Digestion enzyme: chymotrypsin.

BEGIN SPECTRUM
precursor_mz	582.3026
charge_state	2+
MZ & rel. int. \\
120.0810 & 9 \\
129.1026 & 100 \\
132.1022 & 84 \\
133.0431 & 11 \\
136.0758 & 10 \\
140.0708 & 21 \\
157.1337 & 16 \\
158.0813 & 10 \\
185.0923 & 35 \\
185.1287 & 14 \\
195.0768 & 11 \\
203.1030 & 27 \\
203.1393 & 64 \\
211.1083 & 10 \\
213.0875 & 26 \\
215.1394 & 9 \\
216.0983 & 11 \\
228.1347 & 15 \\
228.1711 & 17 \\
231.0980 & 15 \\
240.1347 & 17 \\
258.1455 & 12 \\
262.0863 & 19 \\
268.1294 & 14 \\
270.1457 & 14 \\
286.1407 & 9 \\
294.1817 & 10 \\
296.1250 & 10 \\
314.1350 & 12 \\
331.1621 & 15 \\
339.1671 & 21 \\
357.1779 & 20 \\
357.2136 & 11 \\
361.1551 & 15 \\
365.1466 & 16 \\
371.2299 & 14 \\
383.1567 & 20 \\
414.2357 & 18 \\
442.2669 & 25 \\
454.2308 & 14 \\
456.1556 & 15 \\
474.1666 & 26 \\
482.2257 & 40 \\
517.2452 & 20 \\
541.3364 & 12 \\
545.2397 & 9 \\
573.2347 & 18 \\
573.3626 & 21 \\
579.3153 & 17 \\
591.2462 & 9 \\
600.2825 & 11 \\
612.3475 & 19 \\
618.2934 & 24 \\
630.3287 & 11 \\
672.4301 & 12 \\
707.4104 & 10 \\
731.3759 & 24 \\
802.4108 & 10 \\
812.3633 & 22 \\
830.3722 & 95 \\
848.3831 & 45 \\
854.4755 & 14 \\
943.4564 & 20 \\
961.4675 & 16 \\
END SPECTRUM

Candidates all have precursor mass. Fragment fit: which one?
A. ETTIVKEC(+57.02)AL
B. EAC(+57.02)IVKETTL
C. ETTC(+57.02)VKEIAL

C

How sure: 0.99
Peak annotations: 132.1022 = y1 | 133.0431 = imm. C(cam) | 185.1287 = y2-18 | 203.1030 = a2 | 203.1393 = y2 | 213.0875 = b2-18 | 231.0980 = b2 | 314.1350 = b3-18 | 357.2136 = internal-VKE | 361.1551 = internal-TC(+57.02)V | 371.2299 = internal-KEI | 442.2669 = internal-KEIA | 474.1666 = b4-18 | 517.2452 = internal-C(+57.02)VKE | 573.2347 = b5-18 | 573.3626 = y5 | 591.2462 = b5 | 672.4301 = y6 | 830.3722 = b7-18 | 848.3831 = b7 | 943.4564 = b8-18 | 961.4675 = b8